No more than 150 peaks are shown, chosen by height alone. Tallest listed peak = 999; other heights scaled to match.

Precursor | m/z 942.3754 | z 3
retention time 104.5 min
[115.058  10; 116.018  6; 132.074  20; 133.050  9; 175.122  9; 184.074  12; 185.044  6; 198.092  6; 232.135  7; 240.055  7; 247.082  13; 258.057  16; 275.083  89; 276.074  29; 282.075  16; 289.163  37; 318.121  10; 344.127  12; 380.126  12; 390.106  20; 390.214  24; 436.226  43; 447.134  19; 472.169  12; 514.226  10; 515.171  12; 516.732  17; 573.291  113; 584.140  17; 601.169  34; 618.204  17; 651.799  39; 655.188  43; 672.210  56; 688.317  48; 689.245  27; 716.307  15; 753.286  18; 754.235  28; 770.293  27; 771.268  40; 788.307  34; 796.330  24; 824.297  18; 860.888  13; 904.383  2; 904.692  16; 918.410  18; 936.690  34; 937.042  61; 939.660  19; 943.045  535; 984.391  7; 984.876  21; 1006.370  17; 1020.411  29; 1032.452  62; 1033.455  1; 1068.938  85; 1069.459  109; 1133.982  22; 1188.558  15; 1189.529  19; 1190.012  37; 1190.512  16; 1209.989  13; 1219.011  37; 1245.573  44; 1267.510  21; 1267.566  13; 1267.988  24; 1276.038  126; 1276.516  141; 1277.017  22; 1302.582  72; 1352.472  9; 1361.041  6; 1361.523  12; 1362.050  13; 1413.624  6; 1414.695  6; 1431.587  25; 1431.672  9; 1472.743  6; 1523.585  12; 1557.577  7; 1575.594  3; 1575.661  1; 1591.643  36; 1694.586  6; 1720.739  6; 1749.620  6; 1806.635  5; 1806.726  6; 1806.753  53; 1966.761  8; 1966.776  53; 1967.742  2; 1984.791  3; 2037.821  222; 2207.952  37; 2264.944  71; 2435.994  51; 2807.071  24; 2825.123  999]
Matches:
* NC(cam)DGNGAVAC(cam)SQC(cam)EGGGVNTEDHFGGR (0.99)
Mods: carbamidomethylation on C2, carbamidomethylation on C10 and carbamidomethylation on C13; Molecular formula: C108H165N39O45S3; Monoisotopic mass: 2824.0984 Da; Error: +2.1 ppm; Matched intensity: 63%; Precursor neutral mass: 2824.104 Da; Residues the ladder does not order: N1-C2, S11-Q12, T20-E21
Marked peaks: y1 = 175.12, y3 = 289.16, y4 = 436.23, y5 = 573.29, y6 = 688.32, y8 = 918.41, y9 = 1032.45, y9^2 = 516.73, y11 = 1188.56, y12 = 1245.57, y13 = 1302.58, y13^2 = 651.80, y14^2 = 716.31, y15 = 1591.64, y15^2 = 796.33, y17 = 1806.75, y18 = 1966.78, y19 = 2037.82, y20^2 = 1068.94, y21 = 2207.95, y22 = 2264.94, y23^2 = 1190.01, y24 = 2435.99, y25^2 = 1276.04, b2 = 275.08, b3 = 390.11, b4 = 447.13, b6 = 618.20, b7 = 689.25, b8 = 788.31, b17 = 1694.59, y14-18 = 1413.62, y24-17^2 = 1209.99, y25-17^2 = 1267.51, b2-17 = 258.06, b6-17 = 601.17, b7-17 = 672.21, b8-18 = 770.29, b8-17 = 771.27, a2 = 247.08, p-17^3 = 936.69, p = 2825.12, y9 13C = 1033.46, y23^2 13C = 1190.51

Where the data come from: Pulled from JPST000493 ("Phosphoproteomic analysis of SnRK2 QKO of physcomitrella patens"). Digestion enzyme: trypsin. Instrument = TripleTOF 5600.